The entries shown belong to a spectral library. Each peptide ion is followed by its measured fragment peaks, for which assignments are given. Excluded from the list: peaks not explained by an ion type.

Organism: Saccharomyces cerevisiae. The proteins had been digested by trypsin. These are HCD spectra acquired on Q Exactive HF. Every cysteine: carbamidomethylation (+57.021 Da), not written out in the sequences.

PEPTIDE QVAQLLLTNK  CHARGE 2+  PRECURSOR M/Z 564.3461
129.102 : 10000 y1-H2O
130.087 : 3572 y1-NH3
147.113 : 6151 y1
244.129 : 1794 y2-NH3
261.156 : 3176 y2
345.179 : 710 y3-NH3
362.204 : 3367 y3
475.289 : 2590 y4
540.314 : 3019 b5
555.333 : 2803 prec-H2O^2+
555.828 : 2427 prec-NH3^2+
571.343 : 561 y5-NH3
635.389 : 2739 b6-H2O
653.399 : 2194 b6
766.482 : 2592 b7
849.513 : 779 b8-H2O
867.533 : 2003 b8
Confidence in the match: 0.90